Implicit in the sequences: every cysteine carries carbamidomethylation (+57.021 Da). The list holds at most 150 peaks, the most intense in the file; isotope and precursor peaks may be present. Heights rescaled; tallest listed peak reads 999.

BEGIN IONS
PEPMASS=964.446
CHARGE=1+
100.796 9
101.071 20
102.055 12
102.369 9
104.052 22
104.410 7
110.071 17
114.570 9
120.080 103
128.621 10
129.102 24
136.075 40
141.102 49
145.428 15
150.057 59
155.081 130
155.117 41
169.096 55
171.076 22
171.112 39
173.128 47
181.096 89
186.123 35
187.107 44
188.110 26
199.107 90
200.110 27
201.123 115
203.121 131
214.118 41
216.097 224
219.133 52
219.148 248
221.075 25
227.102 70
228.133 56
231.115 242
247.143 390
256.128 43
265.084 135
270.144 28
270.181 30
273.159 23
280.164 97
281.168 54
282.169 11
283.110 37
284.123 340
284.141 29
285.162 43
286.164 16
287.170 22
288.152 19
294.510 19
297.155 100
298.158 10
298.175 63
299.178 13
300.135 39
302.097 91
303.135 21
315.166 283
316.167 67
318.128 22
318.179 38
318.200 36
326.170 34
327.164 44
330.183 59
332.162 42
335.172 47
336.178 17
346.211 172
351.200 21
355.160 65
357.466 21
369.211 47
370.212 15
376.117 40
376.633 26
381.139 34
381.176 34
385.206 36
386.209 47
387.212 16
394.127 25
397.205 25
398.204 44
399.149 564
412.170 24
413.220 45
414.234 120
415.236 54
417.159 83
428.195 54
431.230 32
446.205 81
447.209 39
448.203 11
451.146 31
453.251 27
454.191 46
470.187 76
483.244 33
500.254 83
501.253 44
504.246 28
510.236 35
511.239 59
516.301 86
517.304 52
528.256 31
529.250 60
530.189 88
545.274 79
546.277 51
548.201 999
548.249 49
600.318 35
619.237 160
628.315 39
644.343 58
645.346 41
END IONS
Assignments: 150.057 y1, 265.084 y2, 394.127 y3, 451.146 y4, 548.201 y5, 619.237 y6, 247.143 b2, 346.211 b3, 376.117 y3-H2O, 530.189 y5-H2O, 219.148 a2, 270.181 internal VVA, 284.123 internal PGE, 302.097 internal GED, 355.160 internal APGE, 399.149 internal PGED, 102.055 E immonium, 104.052 M immonium, 120.080 F immonium
Interpretation: FVVAPGEDM
Chance of being right: 99%
Formula: C43H65N9O14S; Intensity explained: 41%; Backbone bonds with an ion: 7 of 8; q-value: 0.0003; From protein: Thiol S-methyltransferase TMT1B (TMT1B, Q6UX53); Order not shown by the fragments: F1-V2

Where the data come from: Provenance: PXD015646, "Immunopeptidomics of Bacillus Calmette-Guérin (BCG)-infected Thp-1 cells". The peptides were not produced by a protease digestion step. Source instrument: Orbitrap Fusion Lumos.